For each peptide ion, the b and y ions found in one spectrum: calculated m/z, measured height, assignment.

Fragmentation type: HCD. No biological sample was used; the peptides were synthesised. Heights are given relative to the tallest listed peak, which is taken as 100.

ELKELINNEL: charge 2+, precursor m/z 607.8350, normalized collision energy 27
132.102/60 y1+, 243.134/100 b2+, 371.229/17 b3+, 375.187/20 y3+, 420.745/7 b7++, 477.766/28 b8++, 489.230/32 y4+, 500.271/21 b4+
542.288/60 b9++, 602.314/18 y5+, 613.356/51 b5+, 726.440/70 b6+, 840.483/47 b7+, 954.525/52 b8+, 972.536/33 y8+, 1083.568/26 b9+

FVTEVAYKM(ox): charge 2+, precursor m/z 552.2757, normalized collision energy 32
166.053/50 y1+, 247.144/61 b2+, 294.148/62 y2+, 314.162/2 y5++, 348.192/13 b3+, 429.207/3 y7++, 457.212/47 y3+, 477.234/8 b4+
528.249/55 y4+, 576.303/2 b5+, 627.317/53 y5+, 647.340/2 b6+, 756.360/22 y6+, 857.407/100 y7+, 938.498/5 b8+, 956.476/6 y8+

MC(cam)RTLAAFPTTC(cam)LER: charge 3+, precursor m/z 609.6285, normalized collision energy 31
175.119/8 y1+, 304.162/3 y2+, 331.659/2 b5++, 339.666/1 y5++, 367.178/6 b6++, 402.696/6 b7++, 417.246/4 y3+, 438.716/71 y7++
448.180/2 b3+, 476.231/2 b8++, 512.250/6 y8++, 549.227/2 b4+, 577.276/11 y4+, 662.311/4 b5+, 678.324/29 y5+, 733.348/15 b6+
762.362/1 b13++, 779.372/34 y6+, 804.385/69 b7+, 848.419/2 y14++, 876.424/100 y7+, 951.454/47 b8+, 1023.493/4 y8+, 1094.530/1 y9+

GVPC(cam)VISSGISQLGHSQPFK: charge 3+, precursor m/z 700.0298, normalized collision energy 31
147.113/37 y1+, 157.097/17 b2+, 254.150/5 b3+, 372.195/5 y6++, 391.234/76 y3+, 400.706/7 y7++, 513.249/5 b5+, 519.293/5 y4+
564.793/27 y10++, 606.325/37 y5+, 693.362/32 y13++, 736.878/85 y14++, 743.383/20 y6+, 793.420/93 y15++, 800.397/100 b8+, 842.954/78 y16++
913.489/49 y8+, 922.970/49 y17++, 971.496/46 y18++, 1041.548/17 y9+, 1128.580/56 y10+, 1241.664/5 y11+, 1298.677/17 b13+, 1472.749/15 y14+

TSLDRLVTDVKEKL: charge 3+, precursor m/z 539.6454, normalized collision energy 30
132.102/6 y1+, 189.087/27 b2+, 260.197/13 y2+, 287.153/5 b5++, 308.705/46 y5++, 343.695/8 b6++, 389.239/9 y3+, 393.229/8 b7++
416.742/16 y7++, 517.334/20 y4+, 573.299/12 b5+, 616.403/17 y5+, 658.383/38 y11++, 679.370/8 b12++, 686.383/28 b6+, 714.925/100 y12++
731.430/16 y6+, 743.417/15 b13++, 758.441/62 y13++, 785.452/15 b7+, 832.477/29 y7+, 1001.526/27 b9+

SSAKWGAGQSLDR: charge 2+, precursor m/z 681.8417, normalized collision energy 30
175.071/3 b2+, 175.119/15 y1+, 246.108/2 b3+, 290.146/2 y2+, 374.203/14 b4+, 403.230/1 y3+, 490.262/5 y4+, 495.244/1 y9++
559.291/26 y10++, 560.283/32 b5+, 594.810/13 y11++, 617.304/5 b6+, 618.321/4 y5+, 638.326/4 y12++, 675.342/19 y6+, 688.341/5 b7+
746.379/14 y7+, 803.401/95 y8+, 873.421/2 b9+, 989.480/100 y9+, 1117.575/5 y10+, 1188.564/5 b12+

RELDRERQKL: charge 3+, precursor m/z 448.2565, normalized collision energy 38
132.102/21 y1+, 260.197/13 y2+, 286.151/50 b2+, 335.685/21 b5++, 399.235/31 b3+, 400.206/18 b6++, 415.254/41 y6++, 472.767/15 y7++
478.257/31 b7++, 514.262/100 b4+, 529.309/19 y8++, 542.286/57 b8++, 544.357/10 y4+, 593.831/31 y9++, 673.399/12 y5+, 799.406/7 b6+

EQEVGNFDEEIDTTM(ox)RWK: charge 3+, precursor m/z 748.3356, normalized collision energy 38
147.113/41 y1+, 258.108/86 b2+, 333.192/18 y2+, 387.151/36 b3+, 419.716/5 y6++, 489.293/41 y3+, 533.771/9 y8++, 598.292/9 y9++
636.329/5 y4+, 662.814/18 y10++, 720.327/9 y11++, 737.376/36 y5+, 793.861/14 y12++, 838.424/77 y6+, 879.394/23 y14++, 953.451/100 y7+
1066.535/45 y8+, 1195.578/32 y9+, 1324.620/9 y10+, 1439.647/9 y11+